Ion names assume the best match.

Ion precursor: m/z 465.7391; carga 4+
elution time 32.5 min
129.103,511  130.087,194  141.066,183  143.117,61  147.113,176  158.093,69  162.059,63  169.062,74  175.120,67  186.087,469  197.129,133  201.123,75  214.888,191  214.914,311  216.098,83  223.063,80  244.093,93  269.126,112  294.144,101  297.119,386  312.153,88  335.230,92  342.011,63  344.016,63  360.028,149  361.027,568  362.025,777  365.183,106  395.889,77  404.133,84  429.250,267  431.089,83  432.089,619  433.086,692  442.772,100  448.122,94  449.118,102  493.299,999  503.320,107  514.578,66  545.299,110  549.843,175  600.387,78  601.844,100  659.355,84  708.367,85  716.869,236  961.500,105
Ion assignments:
| m/z | ion |
|---|---|
| 129.103 | y1-H2O |
| 130.087 | y1-NH3 |
| 147.113 | y1 |
| 158.093 | a2 |
| 169.062 | b2-NH3 |
| 186.087 | b2 |
| 297.119 | b3-H2O |
| 503.320 | y4 |
| 545.299 | y9^2 |
| 601.844 | y10^2 |
| 659.355 | y11^2 |
| 716.869 | y12^2 |
| 961.500 | y8 |
Rank 1: ANELDDLKTNNEDLKK
Match probability: 99%
Mods: none | Bonds covered: 8 of 15 | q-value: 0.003 | Species: Saccharomyces cerevisiae | Observed mass: 1858.927 Da | Residues the ladder does not order: A1-N2, E3-L4, T9-E12, D13-K15

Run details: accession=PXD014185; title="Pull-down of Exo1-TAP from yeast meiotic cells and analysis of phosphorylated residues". The sample is from Saccharomyces cerevisiae. Sample conditions: strain: VBD2070; material: meiotic cells; genotype: ndt80 deletion, Exo1-TAP, inducible CDC5; treatment: CDC5 induction; time: 8 h 15 min in meiosis (1 h 15 min after CDC5 induction); medium: sporulation medium; extract: Exo1-TAP pull-down, excised gel band. Enzyme used for proteolysis: trypsin. Spectra were acquired by HCD fragmentation; the instrument was Q Exactive HF-X.